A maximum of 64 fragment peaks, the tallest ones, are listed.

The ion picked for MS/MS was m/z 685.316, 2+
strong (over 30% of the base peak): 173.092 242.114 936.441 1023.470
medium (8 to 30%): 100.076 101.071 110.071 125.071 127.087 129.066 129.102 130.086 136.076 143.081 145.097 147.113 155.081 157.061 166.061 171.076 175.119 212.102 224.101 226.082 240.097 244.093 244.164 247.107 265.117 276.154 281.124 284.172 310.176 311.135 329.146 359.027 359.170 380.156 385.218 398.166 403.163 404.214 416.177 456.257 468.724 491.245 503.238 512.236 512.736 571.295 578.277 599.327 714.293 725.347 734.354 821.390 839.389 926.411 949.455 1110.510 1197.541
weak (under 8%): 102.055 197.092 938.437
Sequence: ATSSSPNFSSGAEK
Confidence: 99%
Other possibilities: n/a
PTMs: none
Calculated monoisotopic mass: 1368.6157 Da
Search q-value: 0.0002
Precursor neutral mass: 1368.617 Da
Peak assignments:
147.113: y1
276.154: y2
404.214: y4
491.245: y5
578.277: y6
725.347: y7
839.389: y8
936.441: y9
468.724: y9 2+
1023.470: y10
512.236: y10 2+
1110.510: y11
1197.541: y12
173.092: b2
129.102: y1-H2O
130.086: y1-NH3
503.238: y10-H2O 2+
155.081: b2-H2O
242.114: b3-H2O
329.146: b4-H2O
416.177: b5-H2O
145.097: a2
101.071: int(GA-CO)
129.066: int(GA)
212.102: int(PN)
359.170: int(PNF)
102.055: immonium E
512.736: y10 2+ iso1

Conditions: Sample: Drosophila melanogaster. Protease used: trypsin. How were the spectra acquired? On Q Exactive, using HCD.